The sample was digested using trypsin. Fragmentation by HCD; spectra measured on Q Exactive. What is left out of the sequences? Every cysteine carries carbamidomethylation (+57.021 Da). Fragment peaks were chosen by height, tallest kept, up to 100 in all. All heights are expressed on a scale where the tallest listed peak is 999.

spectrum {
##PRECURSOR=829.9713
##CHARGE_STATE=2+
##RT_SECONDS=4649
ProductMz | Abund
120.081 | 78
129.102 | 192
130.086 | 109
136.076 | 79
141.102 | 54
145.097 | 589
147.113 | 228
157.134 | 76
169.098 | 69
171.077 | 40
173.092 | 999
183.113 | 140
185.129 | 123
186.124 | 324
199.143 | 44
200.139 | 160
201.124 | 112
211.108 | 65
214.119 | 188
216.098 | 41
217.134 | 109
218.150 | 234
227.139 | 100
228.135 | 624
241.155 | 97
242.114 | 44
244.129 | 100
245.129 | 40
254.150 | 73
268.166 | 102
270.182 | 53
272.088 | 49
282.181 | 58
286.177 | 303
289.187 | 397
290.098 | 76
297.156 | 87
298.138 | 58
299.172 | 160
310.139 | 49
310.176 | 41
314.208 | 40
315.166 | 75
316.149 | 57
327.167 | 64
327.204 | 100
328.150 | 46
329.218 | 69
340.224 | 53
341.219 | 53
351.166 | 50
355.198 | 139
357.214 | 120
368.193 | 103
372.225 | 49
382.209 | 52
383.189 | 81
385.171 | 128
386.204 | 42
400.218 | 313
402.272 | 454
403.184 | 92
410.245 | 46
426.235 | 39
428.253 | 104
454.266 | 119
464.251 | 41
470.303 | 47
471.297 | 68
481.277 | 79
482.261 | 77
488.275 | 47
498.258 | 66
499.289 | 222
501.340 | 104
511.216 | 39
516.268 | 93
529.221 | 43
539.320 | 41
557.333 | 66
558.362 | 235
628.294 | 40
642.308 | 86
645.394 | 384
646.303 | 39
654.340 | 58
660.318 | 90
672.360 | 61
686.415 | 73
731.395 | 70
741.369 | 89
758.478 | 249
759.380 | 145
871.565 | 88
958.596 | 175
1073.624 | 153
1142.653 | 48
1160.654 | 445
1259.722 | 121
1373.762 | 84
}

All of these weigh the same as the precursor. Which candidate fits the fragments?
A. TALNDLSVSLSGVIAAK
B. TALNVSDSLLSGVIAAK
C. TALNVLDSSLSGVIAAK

Best fit: B
Matched b and y ions stand at 13 for A, 18 for B and 15 for C.

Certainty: high, 99%
Ion assignments: y1-H2O = 129.102, y1-NH3 = 130.086, a2 = 145.097, y1 = 147.113, int(AL-CO) = 157.134, b2 = 173.092, int(AL) = 185.129, int(NV-CO) = 186.124, y2-H2O = 200.139, y2-NH3 = 201.124, int(NV) = 214.119, y2 = 218.150, int(LN) = 228.135, int(SGV) = 244.129, b3-H2O = 268.166, int(GVI) = 270.182, int(SDS-H2O) = 272.088, b3 = 286.177, y3 = 289.187, int(SDS) = 290.098, int(DSL-H2O) = 298.138, int(ALN) = 299.172, int(SLL) = 314.208, int(DSL) = 316.149, int(LNV) = 327.204, int(GVIA) = 341.219, int(LSGV) = 357.214, a4 = 372.225, b4-H2O = 382.209, b4-NH3 = 383.189, b4 = 400.218, y4 = 402.272, int(SDSL) = 403.184, a5 = 471.297, b5-H2O = 481.277, b5-NH3 = 482.261, b5 = 499.289, y5 = 501.340, y6 = 558.362, y7 = 645.394, y8 = 758.478, y9 = 871.565, y10 = 958.596, y11 = 1073.624, y12-H2O = 1142.653, y12 = 1160.654, y13 = 1259.722, y14 = 1373.762